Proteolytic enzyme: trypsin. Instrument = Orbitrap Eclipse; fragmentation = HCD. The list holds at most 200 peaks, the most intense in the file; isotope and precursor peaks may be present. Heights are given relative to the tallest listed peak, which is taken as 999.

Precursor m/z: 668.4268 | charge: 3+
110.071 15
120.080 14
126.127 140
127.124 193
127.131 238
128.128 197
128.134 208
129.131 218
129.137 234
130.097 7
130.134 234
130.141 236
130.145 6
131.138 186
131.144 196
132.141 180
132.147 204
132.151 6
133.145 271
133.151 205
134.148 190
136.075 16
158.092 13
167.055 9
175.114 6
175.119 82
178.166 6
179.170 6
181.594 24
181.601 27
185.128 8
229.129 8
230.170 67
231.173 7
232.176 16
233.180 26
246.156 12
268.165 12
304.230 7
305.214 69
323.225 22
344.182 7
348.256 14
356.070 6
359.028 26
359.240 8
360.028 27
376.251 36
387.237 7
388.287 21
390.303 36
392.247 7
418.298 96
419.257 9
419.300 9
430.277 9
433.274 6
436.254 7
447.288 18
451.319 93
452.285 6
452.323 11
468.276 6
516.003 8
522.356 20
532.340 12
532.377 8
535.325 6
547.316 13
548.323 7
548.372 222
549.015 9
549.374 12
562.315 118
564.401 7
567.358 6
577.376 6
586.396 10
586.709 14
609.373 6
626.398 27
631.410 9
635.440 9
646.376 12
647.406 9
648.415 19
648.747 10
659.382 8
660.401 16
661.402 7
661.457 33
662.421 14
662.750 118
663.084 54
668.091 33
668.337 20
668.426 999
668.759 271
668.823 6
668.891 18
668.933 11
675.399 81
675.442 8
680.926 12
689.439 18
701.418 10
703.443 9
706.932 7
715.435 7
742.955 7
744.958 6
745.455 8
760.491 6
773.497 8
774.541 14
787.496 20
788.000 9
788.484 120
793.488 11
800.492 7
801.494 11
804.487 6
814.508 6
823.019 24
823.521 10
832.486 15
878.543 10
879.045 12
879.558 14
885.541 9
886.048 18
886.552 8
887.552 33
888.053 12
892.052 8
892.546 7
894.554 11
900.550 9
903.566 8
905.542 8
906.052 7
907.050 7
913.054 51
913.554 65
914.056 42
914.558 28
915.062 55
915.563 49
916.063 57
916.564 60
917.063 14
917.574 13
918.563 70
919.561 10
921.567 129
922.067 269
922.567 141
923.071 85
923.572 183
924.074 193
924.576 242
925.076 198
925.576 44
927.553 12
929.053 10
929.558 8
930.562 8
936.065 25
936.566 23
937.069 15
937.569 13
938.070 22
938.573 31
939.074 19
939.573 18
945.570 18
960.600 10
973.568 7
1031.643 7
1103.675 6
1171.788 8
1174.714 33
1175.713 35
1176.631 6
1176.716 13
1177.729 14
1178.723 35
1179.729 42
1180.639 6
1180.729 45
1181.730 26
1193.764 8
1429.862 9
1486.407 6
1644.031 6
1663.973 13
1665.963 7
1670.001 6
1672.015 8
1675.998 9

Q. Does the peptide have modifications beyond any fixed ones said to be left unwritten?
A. Modified: yes (a TMTpro tag on the N-terminus and a TMTpro tag on K6).

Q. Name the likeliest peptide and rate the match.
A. (tmtpro)-LREELK(tmtpro)PVALAR
Assignment confidence: 99%

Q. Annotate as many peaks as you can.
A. 175.119 y1, 246.156 y2, 359.240 y3, 430.277 y4, 626.398 y6, 1171.788 y8, 586.396 y8^2, 1429.862 y10, 715.435 y10^2, 793.488 y11^2, 418.298 b1, 703.443 b3, 832.486 b4, 945.570 b5, 689.439 b6^2, 787.496 b8^2, 823.019 b9^2, 879.558 b10^2, 158.092 y1-NH3, 229.129 y2-NH3, 609.373 y6-NH3, 706.932 y10-NH3^2, 927.553 b5-H2O, 680.926 b6-NH3^2, 814.508 b9-NH3^2, 390.303 a1, 675.442 a3, 804.487 a4, 917.574 a5, 662.421 precursor-H2O^3, 662.750 precursor-NH3^3, 668.426 precursor^3, 305.214 tag ion, 126.127 reporter ion, 127.124 reporter ion, 127.131 reporter ion, 128.128 reporter ion, 128.134 reporter ion, 129.131 reporter ion, 129.137 reporter ion, 130.134 reporter ion, 130.141 reporter ion, 130.145 reporter ion, 131.138 reporter ion, 131.144 reporter ion, 132.141 reporter ion, 132.147 reporter ion, 132.151 reporter ion, 133.145 reporter ion, 133.151 reporter ion, 134.148 reporter ion, 419.300 b1 M+1, 663.084 precursor-NH3^3 M+1, 668.759 precursor^3 M+1, 788.000 b8^2 M+1, 823.521 b9^2 M+1